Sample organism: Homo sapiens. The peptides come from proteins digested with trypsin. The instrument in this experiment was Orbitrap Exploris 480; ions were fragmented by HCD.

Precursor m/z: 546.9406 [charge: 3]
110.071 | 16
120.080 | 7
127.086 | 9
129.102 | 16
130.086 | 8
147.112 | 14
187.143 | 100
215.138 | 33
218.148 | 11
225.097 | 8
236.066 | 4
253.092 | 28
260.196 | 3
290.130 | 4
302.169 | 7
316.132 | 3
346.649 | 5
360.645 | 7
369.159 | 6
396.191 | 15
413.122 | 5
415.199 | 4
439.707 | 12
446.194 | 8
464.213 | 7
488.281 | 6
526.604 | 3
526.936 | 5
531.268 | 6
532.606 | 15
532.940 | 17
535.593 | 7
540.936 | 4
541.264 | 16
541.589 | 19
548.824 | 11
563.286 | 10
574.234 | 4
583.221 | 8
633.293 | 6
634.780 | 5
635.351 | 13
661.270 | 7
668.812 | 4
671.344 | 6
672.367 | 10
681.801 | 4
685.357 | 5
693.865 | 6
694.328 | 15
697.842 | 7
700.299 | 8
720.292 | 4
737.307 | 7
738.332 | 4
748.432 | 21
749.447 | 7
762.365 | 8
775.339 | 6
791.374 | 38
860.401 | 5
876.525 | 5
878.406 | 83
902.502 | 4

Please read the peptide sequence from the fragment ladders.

Precursor m/z 546.9406 at 3+ works out to 1637.800 Da neutral mass.

Series: y; read from: C-terminus; start: water plus a proton (19.018):
y1 147.112: +128.094 = K
y2 260.196: +113.084 = L/I
y4 488.281: +228.085 = maybe M + P, or N + N; order not shown
y5 635.351: +147.070 = F
y6 748.432: +113.081 = L/I
Whole peptide (MH+) minus the last y ion: 890.38 = an unread stretch

From the N-terminus, the b series, with one proton (1.007) as its origin:
b2 253.092: +252.085 = maybe D + H; order not shown
b3 413.122: +160.030 = C(+57.02)
b5 583.221: +170.099 = maybe A + V, or G + L/I; order not shown
b6 720.292: +137.071 = H

Across the two ladders, b 720.292 to the complement of y 748.432: 171.09 = K(+43.01)

Combined: {252.085}C[Carbamidomethyl]{170.099}HK[Carbamyl]LF{228.085}LK. These steps give only the mass of each gap. L stands for leucine or isoleucine, which have the same mass.

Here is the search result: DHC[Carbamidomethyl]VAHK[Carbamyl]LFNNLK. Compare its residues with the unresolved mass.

252.085 Da is DH, whose residues add up to 252.086.
170.099 Da is VA, whose residues add up to 170.106.
228.085 Da is NN, whose residues add up to 228.086.
The peptide's calculated mass is 1637.810 Da.

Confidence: good
Explained peaks:
imm. H: 110.071
imm. F: 120.080
y1-18: 129.102
y1-17: 130.086
y1: 147.112
a2: 225.097
b2: 253.092
y2: 260.196
b6(2+): 360.645
b3: 413.122
b7(2+): 446.194
y4: 488.281
p-18(3+): 540.936
p-17(3+): 541.264
b5: 583.221
b10(2+): 633.293
y5: 635.351
b11-17(2+): 681.801
y11-17(2+): 685.357
y11(2+): 693.865
b6: 720.292
y6: 748.432
y7-17: 902.502